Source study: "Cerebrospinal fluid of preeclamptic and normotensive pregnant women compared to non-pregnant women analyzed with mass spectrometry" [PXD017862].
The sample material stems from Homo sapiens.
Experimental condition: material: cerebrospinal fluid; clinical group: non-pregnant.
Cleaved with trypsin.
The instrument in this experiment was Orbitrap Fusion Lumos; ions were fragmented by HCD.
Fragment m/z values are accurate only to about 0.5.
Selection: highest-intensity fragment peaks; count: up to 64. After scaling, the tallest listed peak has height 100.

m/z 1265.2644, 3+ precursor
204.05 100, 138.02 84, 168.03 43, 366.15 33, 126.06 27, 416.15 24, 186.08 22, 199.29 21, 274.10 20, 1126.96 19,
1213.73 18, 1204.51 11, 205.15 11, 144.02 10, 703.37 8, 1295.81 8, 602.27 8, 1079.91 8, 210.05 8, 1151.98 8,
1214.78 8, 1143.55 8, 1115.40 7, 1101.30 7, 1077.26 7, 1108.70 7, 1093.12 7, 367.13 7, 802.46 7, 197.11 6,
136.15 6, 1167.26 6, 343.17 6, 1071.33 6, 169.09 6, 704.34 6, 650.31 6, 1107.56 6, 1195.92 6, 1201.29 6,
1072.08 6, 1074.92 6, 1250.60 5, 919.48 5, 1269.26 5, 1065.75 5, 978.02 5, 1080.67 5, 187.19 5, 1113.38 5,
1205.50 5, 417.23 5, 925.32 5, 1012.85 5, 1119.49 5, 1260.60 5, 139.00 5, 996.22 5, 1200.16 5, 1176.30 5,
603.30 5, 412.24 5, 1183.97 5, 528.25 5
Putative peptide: IIDGGSGYLCEMEPVAHFGLGKDEASSVEVTWPDGK [0.90]
Elemental formula: C167H253N41O56S2; Monoisotopic mass: 3792.7651 Da; Protein: Cartilage acidic protein 1 (CRTAC1, Q9NQ79); Organism: Homo sapiens; Order not fixed by the main ion series: I1-E13, P14-V15, H17-A25, S26-E29, P33-D34, G35-K36
Fragment ions:
y2 204.05
y4 416.15
y5 602.27
y6 703.37
y7 802.46
y11 1204.51
y20²⁺ 1079.91
y21²⁺ 1115.40
y23²⁺ 1213.73
b25²⁺ 1295.81
y2-H2O 186.08
Imm-Y 136.15
y4 iso1 417.23
y11 iso1 1205.50